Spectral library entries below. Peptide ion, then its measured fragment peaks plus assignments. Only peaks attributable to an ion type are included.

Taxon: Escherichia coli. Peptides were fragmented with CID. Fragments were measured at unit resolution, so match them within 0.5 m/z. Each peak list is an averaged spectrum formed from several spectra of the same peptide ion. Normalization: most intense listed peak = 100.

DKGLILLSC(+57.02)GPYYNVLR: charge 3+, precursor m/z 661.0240
BEGIN PEAKS
288.30:6% = y2
387.30:5% = y3
462.90:41% = y7^2
491.40:28% = y8^2
501.30:20% = y4
502.30:5% = y4 13C
527.30:28% = b5
528.20:7% = b5 13C
529.30:8% = b10^2
571.40:33% = y9^2
614.90:100% = y10^2
622.40:4% = b6-H2O
664.40:16% = y5
718.90:5% = y12-H2O^2
728.00:51% = y12^2
741.00:9% = b13^2
753.40:66% = b7
754.50:24% = b7 13C
775.50:17% = y13-H2O^2
784.50:15% = y13^2
798.10:5% = b14^2
827.40:10% = y6
828.60:6% = y6 13C
847.60:13% = b15^2
860.60:48% = y15-H2O^2
869.30:8% = y15^2
924.50:40% = y7
925.50:18% = y7 13C
981.50:37% = y8
982.50:22% = y8 13C
1000.50:13% = b9
1001.50:6% = b9 13C
1057.50:17% = b10
1058.50:9% = b10 13C
1141.50:6% = y9
1142.40:5% = y9 13C
1228.50:6% = y10
END PEAKS
Probability: 99%

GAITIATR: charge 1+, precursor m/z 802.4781
BEGIN PEAKS
325.10:31% = b4-H2O
343.20:12% = b4
438.20:23% = b5-H2O
439.30:4% = b5-H2O 13C
460.40:10% = y4
509.20:18% = b6-H2O
510.30:4% = b6-H2O 13C
561.40:8% = y5
610.30:12% = b7-H2O
784.50:100% = parent-H2O
END PEAKS
Probability: 99%

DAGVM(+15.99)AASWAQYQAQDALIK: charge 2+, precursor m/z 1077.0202
BEGIN PEAKS
444.30:6% = y4
559.30:8% = y5
561.30:6% = b6
632.30:12% = b7
687.40:11% = y6
701.40:10% = b8-H2O
719.40:7% = b8
758.50:28% = y7
759.50:10% = y7 13C
869.50:19% = y8-NH3
870.50:8% = y8-NH3 13C
886.60:30% = y8
887.50:31% = b9-H2O
888.40:8% = b9-H2O 13C
905.30:13% = b9
906.40:18% = y16^2
958.40:15% = b10-H2O
976.40:17% = b10
977.40:7% = b10 13C
1019.30:8% = y19^2
1049.50:66% = y9
1050.50:33% = y9 13C
1104.40:10% = b11
1105.40:8% = b11 13C
1160.50:16% = y10-NH3
1161.50:9% = y10-NH3 13C
1177.50:61% = y10
1178.50:33% = y10 13C
1248.50:100% = y11
1249.50:73% = y11 13C
1267.50:20% = b12
1268.40:12% = b12 13C
1395.40:9% = b13
1396.50:9% = b13 13C
1417.50:7% = y12-NH3
1434.60:41% = y12
1435.60:28% = y12 13C
1466.50:11% = b14
1521.70:49% = y13
1522.60:42% = y13 13C
1592.70:17% = y14
1593.80:14% = y14 13C
1663.80:10% = y15
1664.70:12% = y15 13C
1780.70:6% = b17
1810.80:7% = y16
1811.80:7% = y16 13C
END PEAKS
Probability: 99%

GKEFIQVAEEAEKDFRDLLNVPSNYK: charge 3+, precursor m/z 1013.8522
BEGIN PEAKS
575.30:14% = b5
608.40:47% = y5
733.40:83% = y12^2
873.50:21% = b8
952.50:39% = y24^3
965.50:15% = b25^3
996.90:100% = b17^2
1084.20:19% = y18^2
1110.40:58% = b19^2
1119.50:56% = y19^2
1167.20:30% = b20^2
1217.00:81% = b21^2
1289.70:43% = y22^2
1308.80:16% = b23^2
1363.30:50% = y23^2
1428.10:39% = y24^2
1459.90:15% = b13
1465.80:12% = y12
1574.70:47% = b14
END PEAKS
Probability: 99%

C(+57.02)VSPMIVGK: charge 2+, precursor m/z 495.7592
BEGIN PEAKS
187.10:2% = y2-NH3
204.20:5% = y2
232.20:28% = a2
260.10:17% = b2
303.30:8% = y3
322.80:2% = y6^2
347.20:11% = b3
644.40:28% = y6
645.40:7% = y6 13C
670.40:3% = b6-H2O
688.40:6% = b6
689.50:2% = b6 13C
713.50:3% = y7-H2O
731.40:100% = y7
732.40:38% = y7 13C
769.50:3% = b7-H2O
787.40:7% = b7
788.40:3% = b7 13C
END PEAKS
Probability: 99%